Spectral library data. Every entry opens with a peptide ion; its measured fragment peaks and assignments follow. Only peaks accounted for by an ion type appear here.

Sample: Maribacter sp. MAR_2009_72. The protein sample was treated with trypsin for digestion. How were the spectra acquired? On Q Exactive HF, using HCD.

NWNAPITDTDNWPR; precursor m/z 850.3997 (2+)
- 159.092;134 (imm. W)
- 175.119;151 (y1)
- 272.170;115 (y2)
- 273.134;270 (a2)
- 282.182;63 (internal API)
- 284.102;119 (b2-NH3)
- 301.129;406 (b2)
- 415.172;240 (b3)
- 486.208;178 (b4)
- 572.294;195 (y4)
- 788.367;138 (y6)
- 1004.437;202 (y8)
- 1117.521;72 (y9)
- 1214.581;999 (y10)
- 1285.604;222 (y11)
- 1399.654;150 (y12)
Reliability: 0.90

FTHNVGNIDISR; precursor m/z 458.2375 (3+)
- 110.071;106 (imm. H)
- 120.081;293 (imm. F)
- 158.092;46 (y1-NH3)
- 172.071;29 (internal GN)
- 175.119;223 (y1)
- 183.112;46 (internal IS-H2O)
- 201.124;143 (internal IS)
- 229.119;48 (internal ID)
- 239.114;41 (internal TH)
- 245.124;92 (y2-NH3)
- 252.109;80 (internal HN)
- 262.151;273 (y2)
- 351.175;37 (internal HNV)
- 353.155;43 (internal THN)
- 357.223;49 (y3-H2O)
- 375.234;716 (y3)
- 377.170;27 (b7-NH3^2)
- 386.180;92 (b3)
- 452.224;31 (internal THNV)
- 472.251;61 (y4-H2O)
- 473.240;47 (y4-NH3)
- 490.261;999 (y4)
- 500.228;143 (b4)
- 571.294;50 (a5)
- 599.293;128 (b5)
- 603.345;116 (y5)
- 656.313;112 (b6)
- 717.390;54 (y6)
- 742.358;38 (a7)
- 752.338;41 (b7-H2O)
- 753.329;75 (b7-NH3)
- 757.382;45 (y7-NH3)
- 770.354;247 (b7)
- 774.408;50 (y7)
Reliability: 0.99

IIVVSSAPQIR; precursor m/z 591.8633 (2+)
- 86.097;592 (imm. L/I)
- 175.119;75 (y1)
- 185.164;31 (internal IV-CO)
- 187.107;22 (internal VS)
- 199.180;779 (a2)
- 213.159;44 (internal IV)
- 226.117;26 (internal PQ)
- 227.175;999 (b2)
- 286.174;20 (internal VVS)
- 312.229;31 (internal IVV)
- 326.243;350 (b3)
- 397.315;23 (a4)
- 425.312;32 (b4)
- 496.285;62 (y4-NH3)
- 513.314;292 (y4)
- 584.351;94 (y5)
- 671.381;265 (y6)
- 740.407;31 (y7-H2O)
- 741.383;18 (y7-NH3)
- 758.413;888 (y7)
- 839.465;18 (y8-H2O)
- 857.481;657 (y8)
- 938.535;21 (y9-H2O)
- 956.549;583 (y9)
Reliability: 0.99

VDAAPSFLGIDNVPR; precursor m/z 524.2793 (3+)
- 120.081;603 (imm. F)
- 175.119;156 (y1)
- 186.125;88 (y3^2)
- 187.108;108 (a2)
- 215.103;349 (b2)
- 255.145;152 (y2-NH3)
- 256.129;242 (internal APS)
- 272.172;320 (y2)
- 286.141;214 (b3)
- 332.161;123 (internal PSF)
- 357.177;128 (b4)
- 468.251;96 (y4-NH3)
- 485.284;493 (y4)
- 600.309;660 (y5)
- 660.337;79 (a7)
- 670.326;104 (b7-H2O)
- 688.331;129 (b7)
- 713.392;212 (y6)
- 770.415;999 (y7)
- 883.505;156 (y8)
Reliability: 0.99

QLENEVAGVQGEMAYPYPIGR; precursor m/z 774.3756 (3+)
- 175.119;60 (y1)
- 186.087;48 (internal QG)
- 187.071;59 (internal GE)
- 228.135;47 (internal VQ)
- 232.140;45 (y2)
- 233.128;87 (internal YP-CO)
- 261.123;69 (internal YP)
- 315.130;103 (internal QGE)
- 351.700;65 (y6^2)
- 371.190;40 (b3)
- 442.278;258 (y4)
- 597.254;93 (b5-NH3)
- 605.339;68 (y5)
- 614.275;46 (b5)
- 685.367;42 (y6-NH3)
- 695.334;45 (b6-H2O)
- 696.323;63 (b6-NH3)
- 702.393;999 (y6)
- 713.351;79 (b6)
- 767.363;53 (b7-NH3)
- 784.380;52 (b7)
- 823.390;41 (b8-H2O)
- 824.380;60 (b8-NH3)
- 841.405;148 (b8)
- 865.457;359 (y7)
- 923.455;62 (b9-NH3)
- 936.492;298 (y8)
- 940.475;120 (b9)
- 1067.534;166 (y9)
- 1196.579;50 (y10)
- 1253.602;138 (y11)
- 1254.601;144 (b12)
Reliability: 0.90